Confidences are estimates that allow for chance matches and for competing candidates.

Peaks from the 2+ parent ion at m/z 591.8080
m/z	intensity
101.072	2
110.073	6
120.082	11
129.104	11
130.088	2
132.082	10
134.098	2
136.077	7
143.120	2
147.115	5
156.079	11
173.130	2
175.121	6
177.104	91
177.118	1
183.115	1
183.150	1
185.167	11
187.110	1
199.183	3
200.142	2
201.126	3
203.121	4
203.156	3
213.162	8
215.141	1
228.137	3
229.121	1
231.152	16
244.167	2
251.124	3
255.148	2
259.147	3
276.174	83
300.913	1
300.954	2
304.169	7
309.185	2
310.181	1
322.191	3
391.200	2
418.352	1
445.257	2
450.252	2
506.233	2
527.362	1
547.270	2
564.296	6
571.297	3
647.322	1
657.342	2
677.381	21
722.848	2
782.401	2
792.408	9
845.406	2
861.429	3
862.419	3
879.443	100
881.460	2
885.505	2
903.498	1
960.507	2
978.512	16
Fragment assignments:
175.121: y1 +R
322.191: y2 +F
450.252: y3 +Q
564.296: y4 +N
677.381: y5 +L
792.408: y6 +D
879.443: y7 +S
978.512: y8 +V
304.169: b2 +(+57.02)-FV
391.200: b3 +S
506.233: b4 +D
547.270: y4-NH3
861.429: y7-H2O
862.419: y7-NH3
960.507: y8-H2O
177.104: a1
276.174: a2
187.110: int(VS)
200.142: int(LN-CO)
201.126: int(DL-CO)
228.137: int(LN)
229.121: int(DL)
101.072: imm Q
120.082: imm F
Interpretation: (+57.02)-FVSDLNQFR (prob. 85%)
Elemental formula: C53H79N15O16 | Precursor mass error: +15.7 ppm | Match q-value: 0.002 | Species: Leuconostoc gelidum | Neutral mass: 1181.601 Da | Order not shown by the fragments: none

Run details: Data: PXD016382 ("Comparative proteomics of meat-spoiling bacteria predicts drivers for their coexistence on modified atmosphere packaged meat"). The sample: material: bacterial cells; medium: meat simulation medium; time: exponential growth phase. Protease for the digest: trypsin. The measurements used Q Exactive HF-X as the mass spectrometer and HCD for fragmentation.